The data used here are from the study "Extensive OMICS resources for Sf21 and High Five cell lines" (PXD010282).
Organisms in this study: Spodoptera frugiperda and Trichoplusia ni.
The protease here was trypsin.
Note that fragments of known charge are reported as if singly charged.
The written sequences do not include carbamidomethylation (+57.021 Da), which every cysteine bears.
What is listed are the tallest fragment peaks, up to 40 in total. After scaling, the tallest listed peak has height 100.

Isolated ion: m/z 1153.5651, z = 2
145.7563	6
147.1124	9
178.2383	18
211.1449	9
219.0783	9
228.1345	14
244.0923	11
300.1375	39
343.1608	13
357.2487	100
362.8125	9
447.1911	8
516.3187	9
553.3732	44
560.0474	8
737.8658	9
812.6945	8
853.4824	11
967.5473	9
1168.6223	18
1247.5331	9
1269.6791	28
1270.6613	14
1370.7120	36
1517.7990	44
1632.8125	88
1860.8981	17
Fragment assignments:
147.1124,y1
357.2487,y3
553.3732,y5
853.4824,y8
1168.6223,y11
1269.6791,y12
1370.7120,y13
1517.7990,y14
1632.8125,y15
1860.8981,y17
219.0783,b2
300.1375,b3-H2O
211.1449,internal PL
228.1345,internal VQ
244.0923,internal QD
343.1608,internal VQD
Candidate sequences: {"MSVQDLDFTTSDLEGNPVPLK": 0.99}
Modifications: none | Monoisotopic mass: 2305.1148 Da | Precursor error: +0.4 ppm | Protein's organism: Trichoplusia ni | Observed mass: 2305.116 Da | Peptide ends: one end was not made by the enzyme | Order not fixed by the main ion series: M1-S2, V3-Q4, D5-L6, S11-L13, E14-N16, P17-V18, P19-L20